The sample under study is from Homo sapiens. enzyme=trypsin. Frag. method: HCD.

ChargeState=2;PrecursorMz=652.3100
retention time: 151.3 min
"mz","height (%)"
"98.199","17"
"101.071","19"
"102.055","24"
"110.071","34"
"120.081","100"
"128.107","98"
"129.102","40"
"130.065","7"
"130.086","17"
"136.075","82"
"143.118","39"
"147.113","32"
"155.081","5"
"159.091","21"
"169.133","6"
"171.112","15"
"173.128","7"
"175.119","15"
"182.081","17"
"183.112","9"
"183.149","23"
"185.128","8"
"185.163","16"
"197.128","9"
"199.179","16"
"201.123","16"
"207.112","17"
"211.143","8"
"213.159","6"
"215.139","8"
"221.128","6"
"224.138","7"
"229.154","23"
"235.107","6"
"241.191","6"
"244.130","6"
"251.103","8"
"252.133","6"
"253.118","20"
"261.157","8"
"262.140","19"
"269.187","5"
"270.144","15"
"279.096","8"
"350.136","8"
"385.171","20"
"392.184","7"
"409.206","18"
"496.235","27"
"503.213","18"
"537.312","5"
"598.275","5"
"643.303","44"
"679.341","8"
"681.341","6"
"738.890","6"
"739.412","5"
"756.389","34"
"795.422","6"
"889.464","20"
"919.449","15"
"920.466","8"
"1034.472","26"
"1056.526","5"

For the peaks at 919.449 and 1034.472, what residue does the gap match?
Measured gap 115.023 versus residue mass 115.027: a match to aspartate (D).

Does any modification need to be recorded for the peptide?
Yes. Reportable: acetylation on the N-terminus.

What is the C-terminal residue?
Lysine (K).

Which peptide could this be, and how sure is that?
1. [+42.0106]-LNDYIFSFDK	90%

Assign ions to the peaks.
[(120.081, "imm. F"), (128.107, "a1"), (129.102, "y1-H2O"), (130.086, "y1-NH3"), (136.075, "imm. Y"), (147.113, "y1"), (207.112, "internal FS-CO"), (235.107, "internal FS"), (244.130, "y2-H2O"), (251.103, "internal DY-CO"), (252.133, "b2-H2O"), (253.118, "b2-NH3"), (261.157, "internal IF"), (262.140, "y2"), (270.144, "b2"), (279.096, "internal DY"), (350.136, "internal SFD"), (385.171, "b3"), (392.184, "y3-NH3"), (409.206, "y3"), (496.235, "y4"), (643.303, "y5"), (756.389, "y6"), (919.449, "y7"), (1034.472, "y8")]

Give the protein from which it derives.
Arginine--tRNA ligase, cytoplasmic (RARS1, P54136), residues 513 to 522.

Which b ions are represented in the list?
b2 and b3.